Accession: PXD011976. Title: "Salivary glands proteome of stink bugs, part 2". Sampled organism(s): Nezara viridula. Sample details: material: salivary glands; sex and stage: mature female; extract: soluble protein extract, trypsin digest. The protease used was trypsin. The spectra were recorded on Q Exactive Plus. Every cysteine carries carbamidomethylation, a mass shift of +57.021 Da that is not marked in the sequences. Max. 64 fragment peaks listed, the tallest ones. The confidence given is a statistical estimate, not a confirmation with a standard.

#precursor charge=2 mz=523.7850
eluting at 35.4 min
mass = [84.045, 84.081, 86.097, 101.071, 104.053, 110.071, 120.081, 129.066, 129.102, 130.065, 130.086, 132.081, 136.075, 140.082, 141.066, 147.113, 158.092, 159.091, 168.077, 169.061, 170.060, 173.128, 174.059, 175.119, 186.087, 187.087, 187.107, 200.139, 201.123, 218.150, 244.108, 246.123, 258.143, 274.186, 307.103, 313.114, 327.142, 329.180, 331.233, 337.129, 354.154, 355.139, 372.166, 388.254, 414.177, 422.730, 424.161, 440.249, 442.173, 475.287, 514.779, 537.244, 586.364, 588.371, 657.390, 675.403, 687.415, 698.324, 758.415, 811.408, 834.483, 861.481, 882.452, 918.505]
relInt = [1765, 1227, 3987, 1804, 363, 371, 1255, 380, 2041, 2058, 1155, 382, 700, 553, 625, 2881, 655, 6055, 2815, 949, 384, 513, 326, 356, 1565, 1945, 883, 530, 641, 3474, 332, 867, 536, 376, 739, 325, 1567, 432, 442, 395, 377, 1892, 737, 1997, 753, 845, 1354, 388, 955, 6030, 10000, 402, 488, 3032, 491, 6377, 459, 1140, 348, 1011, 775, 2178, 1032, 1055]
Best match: QGWSLSGLAK
Conf.: 99%
Lower-ranked matches: none in contention
Modified residues: none; Bonds covered: 9 of 9; Species: Nezara viridula
Assigned peaks: 84.05 -> Q-NH3 immonium, 84.08 -> K-NH3 immonium, 86.10 -> L/I immonium, 101.07 -> a1, 129.10 -> y1-H2O, 130.09 -> y1-NH3, 147.11 -> y1, 158.09 -> a2, 159.09 -> W immonium, 168.08 -> b2-H2O, 169.06 -> b2-NH3, 186.09 -> b2, 200.14 -> y2-H2O, 201.12 -> y2-NH3, 218.15 -> y2, 244.11 -> internal GW, 258.14 -> internal LSG, 329.18 -> internal SGLA, 331.23 -> y3, 354.15 -> b3-H2O, 355.14 -> b3-NH3, 372.17 -> b3, 388.25 -> y4, 422.73 -> y8-NH3²⁺, 442.17 -> b4-NH3, 475.29 -> y5, 514.78 -> p-H2O²⁺, 588.37 -> y6, 657.39 -> y7-H2O, 675.40 -> y7, 698.32 -> b7-H2O, 811.41 -> b8-H2O, 861.48 -> y8, 882.45 -> b9-H2O, 918.51 -> y9